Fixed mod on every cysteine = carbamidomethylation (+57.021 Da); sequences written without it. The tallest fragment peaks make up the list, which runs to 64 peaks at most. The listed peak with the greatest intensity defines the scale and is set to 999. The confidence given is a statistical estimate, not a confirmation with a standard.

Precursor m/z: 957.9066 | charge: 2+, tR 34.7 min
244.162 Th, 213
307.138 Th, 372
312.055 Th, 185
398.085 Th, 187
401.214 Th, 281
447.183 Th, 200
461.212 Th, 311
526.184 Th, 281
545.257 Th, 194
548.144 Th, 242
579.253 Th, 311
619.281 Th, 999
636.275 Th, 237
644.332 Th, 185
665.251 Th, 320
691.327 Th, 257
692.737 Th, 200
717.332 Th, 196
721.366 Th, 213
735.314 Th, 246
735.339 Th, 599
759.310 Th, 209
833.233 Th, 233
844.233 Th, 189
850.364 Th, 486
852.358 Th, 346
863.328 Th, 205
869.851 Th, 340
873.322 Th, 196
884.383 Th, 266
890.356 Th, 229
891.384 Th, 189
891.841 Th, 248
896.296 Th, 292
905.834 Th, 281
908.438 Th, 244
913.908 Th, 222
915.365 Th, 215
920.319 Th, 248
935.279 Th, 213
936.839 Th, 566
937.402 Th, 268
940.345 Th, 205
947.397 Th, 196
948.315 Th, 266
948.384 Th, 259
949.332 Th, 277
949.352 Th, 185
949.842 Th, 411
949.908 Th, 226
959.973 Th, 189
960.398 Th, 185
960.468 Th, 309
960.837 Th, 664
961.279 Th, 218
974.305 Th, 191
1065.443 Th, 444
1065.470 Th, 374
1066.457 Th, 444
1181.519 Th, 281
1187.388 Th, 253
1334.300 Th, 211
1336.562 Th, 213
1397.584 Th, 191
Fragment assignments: y2 +CK (307.138); y5 +PNT (619.281); y9 (1065.470); y12 +GVD (1336.562); y16^2 (884.383); b5 (579.253); b6 +G (636.275); b7 +V (735.339); b8 +D (850.364); b11 +PYA (1181.519); b7-H2O (717.332); internal DPYA (447.183)
Proposed peptide: FLCTGGVDPYADPNTCK
Match confidence: 0.99
Modified residues: only the fixed ones | Calculated monoisotopic mass: 1913.8288 Da | Mass error: -15.7 ppm | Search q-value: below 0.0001 | Observed mass: 1913.799 Da

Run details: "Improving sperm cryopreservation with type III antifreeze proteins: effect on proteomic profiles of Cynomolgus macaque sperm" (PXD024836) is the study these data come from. Recorded for this sample: organism: Macaca fascicularis; material: sperm. Digestion protease: trypsin. MS instrument: timsTOF Pro.